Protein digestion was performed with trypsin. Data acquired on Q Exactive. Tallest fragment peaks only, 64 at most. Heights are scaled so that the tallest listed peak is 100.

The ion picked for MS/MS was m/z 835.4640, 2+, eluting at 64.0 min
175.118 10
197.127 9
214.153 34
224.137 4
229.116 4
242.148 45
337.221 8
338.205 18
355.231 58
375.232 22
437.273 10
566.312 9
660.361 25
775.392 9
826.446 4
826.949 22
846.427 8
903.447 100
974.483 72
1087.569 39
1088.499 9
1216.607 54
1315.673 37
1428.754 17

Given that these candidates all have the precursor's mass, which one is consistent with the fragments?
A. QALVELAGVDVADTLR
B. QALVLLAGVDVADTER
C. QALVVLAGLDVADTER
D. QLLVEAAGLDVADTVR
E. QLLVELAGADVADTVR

E - QLLVELAGADVADTVR. Counting the matched b and y ions gives 1 for A, 1 for B, 1 for C, 10 for D and 13 for E.

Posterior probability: 99%
Interpreted peaks: 903.447 y9; 974.483 y10; 355.231 b3; 1216.607 y12; 242.148 b2; 1087.569 y11; 1315.673 y13; 214.153 a2; 660.361 y6; 375.232 y3; 338.205 b3-NH3; 1428.754 y14; 437.273 b4-NH3; 175.118 y1; 775.392 y7; 566.312 b5-NH3; 337.221 b3-H2O; 846.427 y8; 826.446 precursor-H2O^2+; 229.116 internal VE; 224.137 b2-H2O